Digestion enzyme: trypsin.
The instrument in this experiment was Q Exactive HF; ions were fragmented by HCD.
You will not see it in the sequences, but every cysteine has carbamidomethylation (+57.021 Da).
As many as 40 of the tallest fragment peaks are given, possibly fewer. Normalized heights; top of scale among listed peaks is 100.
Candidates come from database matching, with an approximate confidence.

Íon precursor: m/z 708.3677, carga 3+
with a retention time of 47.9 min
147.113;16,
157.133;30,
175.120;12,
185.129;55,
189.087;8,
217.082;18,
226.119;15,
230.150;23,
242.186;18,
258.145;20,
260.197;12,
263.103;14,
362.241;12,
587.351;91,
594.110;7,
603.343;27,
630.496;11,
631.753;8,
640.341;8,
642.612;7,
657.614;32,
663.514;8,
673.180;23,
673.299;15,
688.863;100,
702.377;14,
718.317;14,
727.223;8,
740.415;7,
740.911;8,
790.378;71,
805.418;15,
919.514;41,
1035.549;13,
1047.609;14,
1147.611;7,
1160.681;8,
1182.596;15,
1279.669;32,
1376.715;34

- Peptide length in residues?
  Residue count: 19.

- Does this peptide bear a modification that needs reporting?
  Nope.

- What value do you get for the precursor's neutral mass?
  2122.081 Da, where the mass equals 3 times (m/z − 1.00728).

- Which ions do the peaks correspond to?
  147.113 is y1; 362.241 is y3; 587.351 is y5; 702.377 is y6; 1035.549 is y9; 1279.669 is y11; 640.341 is y11^2; 1376.715 is y12; 688.863 is y12^2; 185.129 is b2; 157.133 is a2; 226.119 is int PQ; 263.103 is int FD

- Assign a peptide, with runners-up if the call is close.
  {"IAVFDSNPPFGYIDPQSKK": "99%"}